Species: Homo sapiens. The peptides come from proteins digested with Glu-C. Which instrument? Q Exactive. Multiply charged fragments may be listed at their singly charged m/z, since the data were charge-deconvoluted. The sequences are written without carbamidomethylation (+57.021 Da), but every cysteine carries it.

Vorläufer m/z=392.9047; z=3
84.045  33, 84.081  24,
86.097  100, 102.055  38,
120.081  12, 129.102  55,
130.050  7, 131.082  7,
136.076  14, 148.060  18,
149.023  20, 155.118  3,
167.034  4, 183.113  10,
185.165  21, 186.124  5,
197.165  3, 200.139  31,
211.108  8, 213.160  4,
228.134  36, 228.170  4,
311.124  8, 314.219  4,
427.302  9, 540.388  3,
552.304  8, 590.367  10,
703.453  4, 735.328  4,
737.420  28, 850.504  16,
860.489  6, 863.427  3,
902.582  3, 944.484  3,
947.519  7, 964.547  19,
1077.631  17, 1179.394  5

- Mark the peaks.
  148.06,y1+
311.12,y2+
552.30,y4+
737.42,y6+
850.50,y7+
964.55,y8+
1077.63,y9+
213.16,b2+
130.05,y1-H2O+
947.52,y8-NH3+
185.17,a2+
186.12,internal GK
200.14,internal LN-CO
228.13,internal LN
314.22,internal GKK
427.30,internal IGKK
84.05,imm(E-H2O)
84.08,imm(K-NH3)
86.10,imm(L/I)
102.06,imm(E)
136.08,imm(Y)

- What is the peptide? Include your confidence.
  VLNIGKKLYE
Posterior probability: 99%

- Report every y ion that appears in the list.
  y1, y2, y4, y6, y7, y8 and y9.

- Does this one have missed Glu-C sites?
  No, none.